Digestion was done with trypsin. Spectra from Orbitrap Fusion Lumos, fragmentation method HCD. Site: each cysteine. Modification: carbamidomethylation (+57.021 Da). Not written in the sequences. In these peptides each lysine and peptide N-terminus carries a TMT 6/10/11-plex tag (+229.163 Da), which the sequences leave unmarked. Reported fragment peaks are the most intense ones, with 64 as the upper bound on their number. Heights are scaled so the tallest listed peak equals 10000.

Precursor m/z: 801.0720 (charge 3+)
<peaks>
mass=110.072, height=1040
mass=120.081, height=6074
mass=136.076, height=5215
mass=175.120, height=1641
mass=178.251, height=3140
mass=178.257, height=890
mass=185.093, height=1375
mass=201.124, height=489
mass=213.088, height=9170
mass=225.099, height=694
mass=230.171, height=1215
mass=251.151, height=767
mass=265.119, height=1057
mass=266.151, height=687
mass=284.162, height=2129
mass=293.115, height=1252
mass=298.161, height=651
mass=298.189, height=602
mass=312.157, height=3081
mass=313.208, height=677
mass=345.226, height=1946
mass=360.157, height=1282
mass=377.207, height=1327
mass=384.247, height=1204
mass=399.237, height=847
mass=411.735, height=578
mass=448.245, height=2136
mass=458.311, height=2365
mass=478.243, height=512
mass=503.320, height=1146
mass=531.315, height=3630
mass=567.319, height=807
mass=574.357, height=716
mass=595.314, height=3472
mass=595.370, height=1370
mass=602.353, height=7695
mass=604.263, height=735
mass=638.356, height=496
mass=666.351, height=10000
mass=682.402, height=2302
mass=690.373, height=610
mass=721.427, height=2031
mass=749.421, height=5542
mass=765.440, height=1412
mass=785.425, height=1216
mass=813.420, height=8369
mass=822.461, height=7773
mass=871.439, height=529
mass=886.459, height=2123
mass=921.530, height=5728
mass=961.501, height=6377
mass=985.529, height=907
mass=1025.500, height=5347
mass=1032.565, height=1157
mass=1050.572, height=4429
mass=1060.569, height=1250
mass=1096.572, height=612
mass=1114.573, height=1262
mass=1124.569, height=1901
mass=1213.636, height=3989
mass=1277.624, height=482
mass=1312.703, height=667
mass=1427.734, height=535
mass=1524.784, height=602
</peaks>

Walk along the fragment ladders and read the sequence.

Charge 3+ and m/z 801.0720 put the neutral mass of the precursor at 2400.194 Da.

In the y series, reading runs from the C-terminus and begins at water plus a proton (19.018):
y1 175.120: +156.102 = R
y3 345.226: +170.106 = possibly A + V, or G + L/I (order not shown)
y4 458.311: +113.085 = L/I
y5 595.370: +137.059 = H
y6 682.402: +87.032 = S
y8 886.459: +204.057 = possibly G + M(+15.99) (order not shown)
y9 985.529: +99.070 = V
y10 1114.573: +129.044 = E
Going from the last y ion to the whole peptide (MH+): 1286.63 = residues left unassigned

b ladder as read from the N-terminus, with a proton (1.007) as the base:
b1 377.207: +376.200 = M(+15.99) with the terminal +229.16
b2 448.245: +71.038 = A
b3 595.314: +147.069 = F
b4 666.351: +71.037 = A
b5 813.420: +147.069 = F
b7 1025.500: +212.080 = possibly D + P (order not shown)
b8 1124.569: +99.069 = V

From b 1124.569, y 1114.573 and the neutral mass: 163.07 = Y

These steps get as far as M[+15.9949]AFAF[gap 212.080]VYEV[gap 204.057]SHL[gap 170.106]R, leaving the gaps open. Any L could be I.

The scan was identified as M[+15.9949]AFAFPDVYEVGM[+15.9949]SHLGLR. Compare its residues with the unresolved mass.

The gap of 212.080 is PD, calculated 212.080.
The gap of 204.057 is GM[+15.9949], calculated 204.057.
The gap of 170.106 is GL, calculated 170.106.
Peptide mass: 2400.181 Da (calculated).

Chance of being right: 99%
Fragment annotation: 110.072 [immonium H], 120.081 [immonium F], 136.076 [immonium Y], 175.120 [y1], 185.093 [PD-CO internal], 213.088 [PD internal], 225.099 [SH internal], 230.171 [tag ion], 251.151 [HL internal], 265.119 [YE-CO internal], 293.115 [YE internal], 298.189 [y5^2], 312.157 [PDV internal], 345.226 [y3], 360.157 [FPD internal], 377.207 [b1], 384.247 [b2-CH4SO], 448.245 [b2], 458.311 [y4], 531.315 [b3-CH4SO], 567.319 [a3], 595.314 [b3], 595.370 [y5], 602.353 [b4-CH4SO], 604.263 [PDVYE internal], 638.356 [a4], 666.351 [b4], 682.402 [y6], 749.421 [b5-CH4SO], 765.440 [y7-CH4SO], 785.425 [a5], 813.420 [b5], 822.461 [y8-CH4SO], 886.459 [y8], 921.530 [y9-CH4SO], 961.501 [b7-CH4SO], 985.529 [y9], 1025.500 [b7], 1050.572 [y10-CH4SO], 1060.569 [b8-CH4SO], 1096.572 [a8], 1114.573 [y10], 1124.569 [b8], 1213.636 [y11-CH4SO], 1312.703 [y12-CH4SO], 1427.734 [y13-CH4SO], 1524.784 [y14-CH4SO]